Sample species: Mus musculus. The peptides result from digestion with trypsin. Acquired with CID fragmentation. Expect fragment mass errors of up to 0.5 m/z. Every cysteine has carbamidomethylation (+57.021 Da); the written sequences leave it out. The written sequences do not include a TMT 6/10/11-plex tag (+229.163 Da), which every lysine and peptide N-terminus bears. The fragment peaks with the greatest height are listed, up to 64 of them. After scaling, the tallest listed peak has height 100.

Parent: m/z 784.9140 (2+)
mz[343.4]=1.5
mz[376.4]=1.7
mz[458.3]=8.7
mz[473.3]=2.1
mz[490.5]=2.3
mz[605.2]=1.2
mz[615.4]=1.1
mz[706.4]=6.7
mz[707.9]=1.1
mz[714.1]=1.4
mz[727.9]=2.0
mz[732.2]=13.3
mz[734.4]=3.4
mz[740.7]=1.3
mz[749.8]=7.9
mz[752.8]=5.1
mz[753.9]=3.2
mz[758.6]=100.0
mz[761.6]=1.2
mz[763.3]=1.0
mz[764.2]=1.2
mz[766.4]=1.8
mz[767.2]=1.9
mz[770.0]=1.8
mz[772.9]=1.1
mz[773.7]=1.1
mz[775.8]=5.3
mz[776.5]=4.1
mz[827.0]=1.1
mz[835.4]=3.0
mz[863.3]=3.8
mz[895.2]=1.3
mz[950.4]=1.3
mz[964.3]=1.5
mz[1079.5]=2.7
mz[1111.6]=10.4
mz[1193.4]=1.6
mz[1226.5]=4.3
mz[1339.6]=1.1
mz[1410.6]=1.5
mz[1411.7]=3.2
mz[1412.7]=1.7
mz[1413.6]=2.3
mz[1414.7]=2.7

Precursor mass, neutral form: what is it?
1567.813 Da, which is the difference m/z − 1.00728 multiplied by 2.

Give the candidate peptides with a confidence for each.
LDFEESENK, very strong

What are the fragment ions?
- 458.3: b2
- 473.3: y2-NH3
- 490.5: y2
- 734.4: b4
- 775.8: precursor-H2O++
- 863.3: b5
- 950.4: b6
- 1079.5: b7
- 1111.6: y7
- 1226.5: y8

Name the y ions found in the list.
y2, y7 and y8.

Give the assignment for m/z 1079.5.
mz=1079.5; ion=b7; description=the first 7 residues (LDFEESE), charge 1+